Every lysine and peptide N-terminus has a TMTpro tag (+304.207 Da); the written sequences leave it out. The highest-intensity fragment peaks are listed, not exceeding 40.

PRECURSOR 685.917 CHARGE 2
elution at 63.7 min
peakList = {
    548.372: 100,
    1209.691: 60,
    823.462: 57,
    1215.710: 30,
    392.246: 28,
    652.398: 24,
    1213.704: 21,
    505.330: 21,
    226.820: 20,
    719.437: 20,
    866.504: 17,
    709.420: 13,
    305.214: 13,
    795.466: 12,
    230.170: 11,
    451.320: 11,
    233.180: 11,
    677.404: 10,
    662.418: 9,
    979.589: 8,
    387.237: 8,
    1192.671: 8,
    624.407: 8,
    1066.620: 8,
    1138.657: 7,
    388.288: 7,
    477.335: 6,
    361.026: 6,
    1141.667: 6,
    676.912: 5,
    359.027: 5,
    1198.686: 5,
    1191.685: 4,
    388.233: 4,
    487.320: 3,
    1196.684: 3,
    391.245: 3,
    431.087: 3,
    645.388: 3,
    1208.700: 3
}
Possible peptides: {"SLFGNPK": "secure, 99%"}
PTMs: only the fixed ones
Monoisotopic mass: 1369.8215 Da
Matched intensity: 61%
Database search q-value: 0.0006
From protein: Microtubule binding protein (Bd1167, Q6MNS1)
Protein positions: 398-404
Species: Bdellovibrio bacteriovorus
Neutral mass: 1369.819 Da
Residues whose order the peaks leave open: none
Fragment assignments: [(548.372, "y2"), (823.462, "b5"), (392.246, "b1"), (652.398, "b3"), (505.330, "b2"), (719.437, "y4"), (866.504, "y5"), (709.420, "b4"), (305.214, "cleaved tag"), (795.466, "a5"), (451.320, "y1"), (677.404, "precursor-NH3++"), (662.418, "y3"), (979.589, "y6"), (624.407, "a3"), (477.335, "a2"), (676.912, "precursor-H2O++"), (487.320, "b2-H2O"), (645.388, "y3-NH3")]

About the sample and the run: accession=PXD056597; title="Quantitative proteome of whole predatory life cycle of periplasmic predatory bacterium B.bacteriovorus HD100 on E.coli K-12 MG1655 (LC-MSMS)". This sample is of Bdellovibrio bacteriovorus HD100 origin. Experimental condition: strain: HD100 and K-12 MG1655; material: cell pellet; genotype: wild type; medium: Ca/HEPES buffer. Enzymatic digestion was performed using trypsin. The instrument in this experiment was Orbitrap Fusion Lumos.